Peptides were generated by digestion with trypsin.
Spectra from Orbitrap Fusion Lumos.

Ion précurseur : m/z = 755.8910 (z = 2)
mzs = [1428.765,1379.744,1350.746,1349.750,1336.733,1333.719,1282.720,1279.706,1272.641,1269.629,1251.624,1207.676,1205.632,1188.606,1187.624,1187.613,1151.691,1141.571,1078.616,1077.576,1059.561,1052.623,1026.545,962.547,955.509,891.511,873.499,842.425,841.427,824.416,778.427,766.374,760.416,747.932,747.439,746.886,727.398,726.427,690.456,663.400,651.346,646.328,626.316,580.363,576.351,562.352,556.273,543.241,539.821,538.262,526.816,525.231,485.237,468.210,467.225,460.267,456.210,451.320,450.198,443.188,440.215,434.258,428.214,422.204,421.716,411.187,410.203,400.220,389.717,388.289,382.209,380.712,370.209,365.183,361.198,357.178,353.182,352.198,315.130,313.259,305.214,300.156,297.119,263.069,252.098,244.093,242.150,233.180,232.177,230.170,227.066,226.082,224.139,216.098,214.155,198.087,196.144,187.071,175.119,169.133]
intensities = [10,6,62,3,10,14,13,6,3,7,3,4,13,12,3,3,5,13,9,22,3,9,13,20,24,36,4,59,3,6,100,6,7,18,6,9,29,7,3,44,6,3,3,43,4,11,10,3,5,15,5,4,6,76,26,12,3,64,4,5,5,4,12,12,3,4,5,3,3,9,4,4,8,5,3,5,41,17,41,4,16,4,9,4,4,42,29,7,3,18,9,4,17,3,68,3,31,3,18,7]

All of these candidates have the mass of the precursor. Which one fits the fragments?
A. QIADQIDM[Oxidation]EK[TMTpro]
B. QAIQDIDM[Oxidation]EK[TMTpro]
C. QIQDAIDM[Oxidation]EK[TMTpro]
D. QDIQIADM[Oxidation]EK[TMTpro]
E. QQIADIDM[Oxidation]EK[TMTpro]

QIQDAIDM[Oxidation]EK[TMTpro], choice C. b and y ion matches: 9 for A, 6 for B, 12 for C, 8 for D and 8 for E.

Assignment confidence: near certain, 99%
Annotation:
y1: 451.32
y2: 580.36
y3: 727.40
y4: 842.43
y5: 955.51
y6: 1026.55
y7: 1141.57
y8: 1269.63
b2: 242.15
b3: 370.21
b4: 485.24
b5: 556.27
y2-H2O: 562.35
y3-CH4SO: 663.40
y4-CH4SO: 778.43
y4-H2O: 824.42
y5-CH4SO: 891.51
y6-CH4SO: 962.55
y7-CH4SO: 1077.58
y8-CH4SO: 1205.63
y8-H2O: 1251.62
y8-H2O++: 626.32
b2-H2O: 224.14
b3-H2O: 352.20
b3-NH3: 353.18
b4-H2O: 467.23
b4-NH3: 468.21
b5-H2O: 538.26
b6-H2O: 651.35
b7-H2O: 766.37
a2: 214.16
prec-H2O++: 746.89
internal DA: 187.07
internal QD-CO: 216.10
internal QD: 244.09
internal DM[Oxidation]: 263.07
internal DAI: 300.16
internal QDA: 315.13
internal IQD: 357.18
internal IQDA: 428.21
tag ion: 305.21